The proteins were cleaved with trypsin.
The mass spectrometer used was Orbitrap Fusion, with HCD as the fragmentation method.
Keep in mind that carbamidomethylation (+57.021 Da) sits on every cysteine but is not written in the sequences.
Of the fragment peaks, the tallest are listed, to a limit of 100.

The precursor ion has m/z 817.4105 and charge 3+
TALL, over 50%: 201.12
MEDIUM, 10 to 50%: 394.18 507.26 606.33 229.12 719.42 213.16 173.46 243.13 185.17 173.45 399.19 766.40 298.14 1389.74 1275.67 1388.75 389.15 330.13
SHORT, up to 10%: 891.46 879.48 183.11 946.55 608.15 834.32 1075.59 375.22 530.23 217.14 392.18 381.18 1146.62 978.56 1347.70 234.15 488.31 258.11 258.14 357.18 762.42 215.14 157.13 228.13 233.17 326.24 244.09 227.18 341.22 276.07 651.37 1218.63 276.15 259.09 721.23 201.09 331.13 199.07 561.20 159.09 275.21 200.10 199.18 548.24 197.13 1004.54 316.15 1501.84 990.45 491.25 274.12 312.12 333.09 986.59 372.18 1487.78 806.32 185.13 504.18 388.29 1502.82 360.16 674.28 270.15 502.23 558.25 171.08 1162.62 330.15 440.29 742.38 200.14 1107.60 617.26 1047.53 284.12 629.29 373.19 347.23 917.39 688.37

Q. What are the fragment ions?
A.
internal AI-28 157.13
internal AI 185.13
internal IV-28 185.17
internal LI-28 199.18
internal NL-28 200.14
internal EA 201.09
a2 201.12
internal IV 213.16
internal IE-28 215.14
internal LI 227.18
internal NL 228.13
b2 229.12
y2 234.15
internal IE 243.13
internal EN 244.09
internal EE 259.09
internal IC 274.12
b3-18 298.14
internal EEA-18 312.12
b3 316.15
internal LIV 326.24
internal EEA 330.13
internal NSE 331.13
internal NLI 341.22
internal ENL 357.18
internal IEE 372.18
internal VIC 373.19
y3 394.18
b4-18 399.19
internal NLIV 440.29
y4 507.26
b5-18 530.23
b5 548.24
y5 606.33
y6 719.42
y8 946.55
b9 990.45
y9 1075.59
y10 1162.62
y12 1347.70

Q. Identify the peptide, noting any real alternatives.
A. DLSTMIEEAIANSENLIVICSK (near certain, 99%)

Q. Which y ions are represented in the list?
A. y2, y3, y4, y5, y6, y8, y9, y10 and y12.

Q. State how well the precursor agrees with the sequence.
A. The calculated m/z comes out at 817.4100, for an error of +0.7 ppm.

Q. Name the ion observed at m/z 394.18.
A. Identity of m/z 394.18: y3 - the last 3 residues (CSK), charge 1+.